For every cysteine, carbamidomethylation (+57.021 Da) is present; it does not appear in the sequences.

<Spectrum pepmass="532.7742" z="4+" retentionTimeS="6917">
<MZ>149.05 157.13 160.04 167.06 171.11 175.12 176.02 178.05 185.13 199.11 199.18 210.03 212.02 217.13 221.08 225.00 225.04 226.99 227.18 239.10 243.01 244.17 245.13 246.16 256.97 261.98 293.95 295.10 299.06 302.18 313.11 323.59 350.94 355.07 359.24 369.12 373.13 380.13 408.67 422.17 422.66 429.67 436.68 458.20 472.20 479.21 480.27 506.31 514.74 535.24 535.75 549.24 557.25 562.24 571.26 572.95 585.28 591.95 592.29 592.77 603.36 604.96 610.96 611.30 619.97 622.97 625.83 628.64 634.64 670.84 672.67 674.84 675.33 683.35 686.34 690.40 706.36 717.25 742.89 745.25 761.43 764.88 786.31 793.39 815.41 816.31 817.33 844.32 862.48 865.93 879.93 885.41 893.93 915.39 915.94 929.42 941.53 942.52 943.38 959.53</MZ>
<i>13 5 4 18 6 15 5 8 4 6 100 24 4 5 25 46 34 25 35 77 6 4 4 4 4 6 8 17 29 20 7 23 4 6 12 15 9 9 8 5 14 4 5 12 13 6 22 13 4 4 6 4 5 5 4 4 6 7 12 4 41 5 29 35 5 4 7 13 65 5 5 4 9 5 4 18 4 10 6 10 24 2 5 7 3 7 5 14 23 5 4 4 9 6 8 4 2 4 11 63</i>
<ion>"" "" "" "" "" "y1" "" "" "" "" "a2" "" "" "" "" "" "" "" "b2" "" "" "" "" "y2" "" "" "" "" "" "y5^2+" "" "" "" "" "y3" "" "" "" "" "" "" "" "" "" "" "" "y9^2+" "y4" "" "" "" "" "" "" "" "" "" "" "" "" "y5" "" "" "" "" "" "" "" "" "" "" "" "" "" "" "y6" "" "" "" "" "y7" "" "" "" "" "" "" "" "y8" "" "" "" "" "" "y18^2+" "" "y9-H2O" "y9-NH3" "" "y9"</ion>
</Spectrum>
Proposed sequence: LLAGGSGYDVVVPTASPFLAR + a calcium ion in place of two protons (+37.947 Da) (site open)
Posterior probability: 90%
Precursor neutral mass: 2127.068 Da

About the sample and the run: The protease used was trypsin. Mass spectrometer: Q Exactive.